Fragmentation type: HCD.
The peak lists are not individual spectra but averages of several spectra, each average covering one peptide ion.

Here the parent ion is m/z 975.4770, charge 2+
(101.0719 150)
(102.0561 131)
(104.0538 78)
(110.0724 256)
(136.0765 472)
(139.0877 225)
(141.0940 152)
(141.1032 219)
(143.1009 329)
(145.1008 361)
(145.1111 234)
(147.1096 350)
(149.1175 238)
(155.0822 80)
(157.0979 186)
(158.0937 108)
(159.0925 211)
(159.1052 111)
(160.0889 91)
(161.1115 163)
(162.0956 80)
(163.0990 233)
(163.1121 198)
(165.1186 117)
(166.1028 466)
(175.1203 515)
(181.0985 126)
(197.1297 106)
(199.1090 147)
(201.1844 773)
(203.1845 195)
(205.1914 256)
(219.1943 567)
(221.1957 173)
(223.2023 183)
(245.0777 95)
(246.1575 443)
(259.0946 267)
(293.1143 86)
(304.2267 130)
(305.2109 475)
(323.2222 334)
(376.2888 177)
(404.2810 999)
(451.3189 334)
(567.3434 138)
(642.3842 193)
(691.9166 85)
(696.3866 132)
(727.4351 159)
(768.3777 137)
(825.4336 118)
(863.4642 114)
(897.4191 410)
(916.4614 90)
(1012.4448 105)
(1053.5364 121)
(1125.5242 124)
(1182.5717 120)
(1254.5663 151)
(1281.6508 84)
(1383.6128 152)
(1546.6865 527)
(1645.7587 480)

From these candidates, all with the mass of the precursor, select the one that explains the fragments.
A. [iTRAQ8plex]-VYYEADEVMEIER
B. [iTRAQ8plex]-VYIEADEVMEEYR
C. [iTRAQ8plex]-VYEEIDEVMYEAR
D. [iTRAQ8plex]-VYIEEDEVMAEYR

C, [iTRAQ8plex]-VYEEIDEVMYEAR.

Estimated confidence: confident
Interpreted peaks: immonium E (102.0561) | immonium M (104.0538) | immonium Y (136.0765) | y1-NH3 (158.0937) | y1 (175.1203) | y2 (246.1575) | tag ion (305.2109) | a1 (376.2888) | b1 (404.2810) | b2 (567.3434) | b3 (696.3866) | y6 (768.3777) | b4 (825.4336) | y7 (897.4191) | y8 (1012.4448) | b6 (1053.5364) | y9 (1125.5242) | b7 (1182.5717) | y10 (1254.5663) | b8 (1281.6508) | y11 (1383.6128) | y12 (1546.6865)